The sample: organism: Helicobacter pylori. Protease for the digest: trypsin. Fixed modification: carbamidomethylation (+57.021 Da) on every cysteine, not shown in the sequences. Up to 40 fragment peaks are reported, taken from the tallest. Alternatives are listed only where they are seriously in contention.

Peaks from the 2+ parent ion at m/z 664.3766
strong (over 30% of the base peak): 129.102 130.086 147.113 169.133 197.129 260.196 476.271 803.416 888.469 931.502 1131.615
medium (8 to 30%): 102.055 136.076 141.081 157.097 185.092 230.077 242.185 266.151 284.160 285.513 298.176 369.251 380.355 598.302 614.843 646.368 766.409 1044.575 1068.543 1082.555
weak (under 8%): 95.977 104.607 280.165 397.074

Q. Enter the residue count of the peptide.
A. Length: 12 residues.

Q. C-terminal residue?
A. Lysine (K).

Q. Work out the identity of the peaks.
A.
m/z 102.06: Imm-E
m/z 129.10: y1-H2O
m/z 130.09: y1-NH3
m/z 147.11: y1
m/z 157.10: internal PS-CO
m/z 169.13: a2
m/z 185.09: internal PS
m/z 197.13: b2
m/z 242.19: y2-H2O
m/z 260.20: y2
m/z 266.15: b3-H2O
m/z 280.17: internal PSL-H2O
m/z 284.16: b3
m/z 298.18: internal PSL
m/z 614.84: y11^2
m/z 803.42: y7
m/z 931.50: y8
m/z 1044.58: y9
m/z 1068.54: b10
m/z 1131.62: y10

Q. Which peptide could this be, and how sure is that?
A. VPSLKGDELELK
Reliability: 99%

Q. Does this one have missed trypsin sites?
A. Yes, 1; the enzyme did not cut after K5.

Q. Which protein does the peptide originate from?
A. Chaperone protein DnaJ (dnaJ, O25890, Helicobacter pylori), residues 279 to 290.